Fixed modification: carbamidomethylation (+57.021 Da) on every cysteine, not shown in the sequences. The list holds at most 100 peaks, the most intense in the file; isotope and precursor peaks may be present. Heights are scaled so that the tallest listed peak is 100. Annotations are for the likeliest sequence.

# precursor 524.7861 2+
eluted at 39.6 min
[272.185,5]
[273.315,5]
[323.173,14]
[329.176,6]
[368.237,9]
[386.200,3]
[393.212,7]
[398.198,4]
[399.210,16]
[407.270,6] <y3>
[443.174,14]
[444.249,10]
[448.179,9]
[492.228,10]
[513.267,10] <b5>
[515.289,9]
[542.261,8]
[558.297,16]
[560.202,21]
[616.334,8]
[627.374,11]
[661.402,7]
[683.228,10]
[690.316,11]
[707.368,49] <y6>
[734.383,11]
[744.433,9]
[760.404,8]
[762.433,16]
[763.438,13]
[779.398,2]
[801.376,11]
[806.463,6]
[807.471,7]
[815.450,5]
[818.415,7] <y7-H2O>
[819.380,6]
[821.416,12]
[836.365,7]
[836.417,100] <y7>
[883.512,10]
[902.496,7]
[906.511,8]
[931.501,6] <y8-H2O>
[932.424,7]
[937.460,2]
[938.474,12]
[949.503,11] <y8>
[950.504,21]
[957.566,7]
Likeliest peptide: VLENGEFIK
Estimated confidence: firm, 99%
Modified residues: none | Chemical formula: C48H77N11O15 | Matched intensity: 32% | Bond coverage: 5 of 8 | Order taken from the database: N4-G5, F7-K9

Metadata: Sample species: Flavobacterium johnsoniae. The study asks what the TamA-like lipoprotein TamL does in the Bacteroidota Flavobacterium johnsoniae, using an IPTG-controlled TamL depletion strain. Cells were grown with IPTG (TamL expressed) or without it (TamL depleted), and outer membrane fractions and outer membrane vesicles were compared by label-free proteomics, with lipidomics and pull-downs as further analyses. Sample details: medium: CYE medium. Enzymatic digestion was performed using trypsin. The instrument was timsTOF Pro.